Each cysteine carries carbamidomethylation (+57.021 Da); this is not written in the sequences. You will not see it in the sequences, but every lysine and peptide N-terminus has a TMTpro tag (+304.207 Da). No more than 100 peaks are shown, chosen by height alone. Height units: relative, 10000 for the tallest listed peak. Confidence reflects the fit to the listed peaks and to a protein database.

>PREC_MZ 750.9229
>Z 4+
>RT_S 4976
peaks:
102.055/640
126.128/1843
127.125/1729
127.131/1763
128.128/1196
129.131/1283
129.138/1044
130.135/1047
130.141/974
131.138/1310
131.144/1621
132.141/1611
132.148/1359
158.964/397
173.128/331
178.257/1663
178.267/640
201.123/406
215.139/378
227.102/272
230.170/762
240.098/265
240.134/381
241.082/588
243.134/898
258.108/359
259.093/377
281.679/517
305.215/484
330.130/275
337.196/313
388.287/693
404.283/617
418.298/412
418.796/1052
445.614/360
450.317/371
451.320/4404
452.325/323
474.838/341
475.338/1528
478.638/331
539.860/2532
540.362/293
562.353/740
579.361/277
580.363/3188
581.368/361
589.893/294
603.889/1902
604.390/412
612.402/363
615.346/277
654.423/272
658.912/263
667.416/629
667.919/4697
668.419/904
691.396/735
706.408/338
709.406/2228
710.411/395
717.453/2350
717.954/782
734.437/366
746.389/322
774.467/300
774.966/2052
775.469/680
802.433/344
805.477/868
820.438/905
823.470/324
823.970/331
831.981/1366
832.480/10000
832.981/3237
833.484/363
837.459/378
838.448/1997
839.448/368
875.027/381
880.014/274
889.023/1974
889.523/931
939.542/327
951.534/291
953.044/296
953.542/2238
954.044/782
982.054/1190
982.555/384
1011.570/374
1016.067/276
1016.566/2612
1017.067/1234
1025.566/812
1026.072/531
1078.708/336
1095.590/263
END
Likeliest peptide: VKLEQQVDDLEGSLEQ[Deamidated]EK
How sure: 0.99
Calculated mass: 2999.6484 Da
Precursor mass error: +4.7 ppm
Explained intensity: 85%
Backbone bonds with an ion: 17 of 17
Precursor neutral mass: 2999.662 Da
Order taken from the database: none
Identified fragments: y1 (451.320) | y2 (580.363) | y3 (709.406) | y4 (838.448) | y5 (951.534) | y7 (1095.590) | b1 (404.283) | b2++ (418.796) | b3++ (475.338) | b4 (1078.708) | b4++ (539.860) | b5++ (603.889) | b6++ (667.919) | b7++ (717.453) | b8++ (774.966) | b9++ (832.480) | b10++ (889.023) | b11++ (953.542) | b12++ (982.054) | b13++ (1025.566) | y2-H2O (562.353) | y2-H2O++ (281.679) | y3-H2O (691.396) | y4-H2O (820.438) | b6-H2O++ (658.912) | b9-H2O++ (823.470) | b10-H2O++ (880.014) | b13-H2O++ (1016.566) | internal SL-CO (173.128) | internal SL (201.123) | internal LE-CO (215.139) | internal EQ-H2O (240.098) | internal EQ[Deamidated]-H2O (241.082) | internal LE (243.134) | internal EQ (258.108) | internal EQ[Deamidated] (259.093) | internal VDD (330.130) | imm(E) (102.055) | tag ion (305.215) | reporter (126.128) | reporter (127.125) | reporter (127.131) | reporter (128.128) | reporter (129.131) | reporter (129.138) | reporter (130.135) | reporter (130.141) | reporter (131.138) | reporter (131.144) | reporter (132.141) | reporter (132.148) | y1 isotope (452.325) | b4++ isotope (540.362) | y2 isotope (581.368) | b5++ isotope (604.390) | b6++ isotope (668.419) | y3 isotope (710.411) | b7++ isotope (717.954) | b8++ isotope (775.469) | b9-H2O++ isotope (823.970) | b9++ isotope (832.981) | b9++ 2nd isotope (833.484) | y4 isotope (839.448) | b10++ isotope (889.523) | b11++ isotope (954.044) | b12++ isotope (982.555) | b13-H2O++ isotope (1017.067) | b13++ isotope (1026.072)

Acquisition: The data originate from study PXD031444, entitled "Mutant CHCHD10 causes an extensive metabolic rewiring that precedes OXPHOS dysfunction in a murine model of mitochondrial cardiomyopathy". This one is from Mus musculus. Sample details: material: heart. Proteolysis: trypsin. Precursors were fragmented using HCD; instrument: Orbitrap Fusion Lumos.